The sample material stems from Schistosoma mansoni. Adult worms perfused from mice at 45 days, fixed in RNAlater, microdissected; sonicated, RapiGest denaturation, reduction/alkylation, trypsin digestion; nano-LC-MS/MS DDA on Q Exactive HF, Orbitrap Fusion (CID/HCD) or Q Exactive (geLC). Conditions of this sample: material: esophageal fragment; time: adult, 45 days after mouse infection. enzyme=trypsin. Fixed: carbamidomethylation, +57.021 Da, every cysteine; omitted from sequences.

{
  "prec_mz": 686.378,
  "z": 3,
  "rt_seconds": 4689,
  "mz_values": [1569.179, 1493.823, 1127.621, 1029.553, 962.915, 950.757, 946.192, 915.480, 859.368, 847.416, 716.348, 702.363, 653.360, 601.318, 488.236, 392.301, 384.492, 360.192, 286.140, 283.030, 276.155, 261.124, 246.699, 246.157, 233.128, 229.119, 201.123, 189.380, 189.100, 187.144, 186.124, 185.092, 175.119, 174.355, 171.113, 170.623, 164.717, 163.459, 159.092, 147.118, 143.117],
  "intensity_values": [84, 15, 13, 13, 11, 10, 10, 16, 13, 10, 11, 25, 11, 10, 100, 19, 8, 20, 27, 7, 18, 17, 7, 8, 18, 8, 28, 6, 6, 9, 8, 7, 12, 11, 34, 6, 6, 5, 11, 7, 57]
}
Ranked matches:
- GIDITGLPYVINVTLPDEK, confident
Molecular formula: C94H153N21O30
Calculated mass: 2056.1092 Da
Intensity explained: 56%
Bonds covered: 9 of 18
Organism: Schistosoma mansoni
Measured neutral mass: 2056.112 Da
Residues the ladder does not order: G1-I2, I4-Y9, N12-V13, P16-D17, E18-K19
Interpreted peaks: 143.117 is a2 | 171.113 is b2 | 201.123 is internal VT | 229.119 is internal ID | 233.128 is internal PY-28 | 261.124 is internal PY | 276.155 is y2 | 286.140 is b3 | 360.192 is internal PYV | 488.236 is y4 | 601.318 is y5 | 702.363 is y6 | 915.480 is y8 | 1029.553 is b10 | 1127.621 is y10